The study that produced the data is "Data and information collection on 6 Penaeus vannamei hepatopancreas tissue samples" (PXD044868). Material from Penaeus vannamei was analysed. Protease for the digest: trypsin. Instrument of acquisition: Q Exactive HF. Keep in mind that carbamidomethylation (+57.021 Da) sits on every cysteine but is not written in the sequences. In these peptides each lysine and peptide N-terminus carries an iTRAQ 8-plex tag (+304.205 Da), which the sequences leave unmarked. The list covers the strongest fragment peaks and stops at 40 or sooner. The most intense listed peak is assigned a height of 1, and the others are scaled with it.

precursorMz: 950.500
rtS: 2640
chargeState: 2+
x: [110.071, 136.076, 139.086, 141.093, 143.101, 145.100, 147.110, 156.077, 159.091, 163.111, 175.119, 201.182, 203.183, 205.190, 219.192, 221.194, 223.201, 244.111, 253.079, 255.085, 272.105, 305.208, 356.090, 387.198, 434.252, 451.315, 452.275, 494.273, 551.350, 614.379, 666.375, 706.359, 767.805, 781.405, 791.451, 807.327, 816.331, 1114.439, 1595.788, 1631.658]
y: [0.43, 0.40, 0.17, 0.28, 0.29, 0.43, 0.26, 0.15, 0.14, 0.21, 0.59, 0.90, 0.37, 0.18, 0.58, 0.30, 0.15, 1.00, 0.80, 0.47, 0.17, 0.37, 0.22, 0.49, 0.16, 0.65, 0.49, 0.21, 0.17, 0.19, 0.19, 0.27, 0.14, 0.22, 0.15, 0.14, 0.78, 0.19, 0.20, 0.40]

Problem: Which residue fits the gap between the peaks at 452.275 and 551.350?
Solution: gap=99.075; residue=valine (V); residue mass=99.068

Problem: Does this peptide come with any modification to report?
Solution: No modification to report.

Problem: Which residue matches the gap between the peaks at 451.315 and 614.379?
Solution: Subtraction gives 163.064, which matches the residue mass of tyrosine (Y) (163.063).

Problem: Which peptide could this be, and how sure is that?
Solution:
#1 FVDDTFQEYK [99%]

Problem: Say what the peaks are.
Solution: {"imm Y": 136.076, "y1": 451.315, "b1": 452.275, "b2": 551.350, "y2": 614.379, "b3": 666.375, "b4": 781.405}

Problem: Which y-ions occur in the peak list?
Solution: y1 and y2.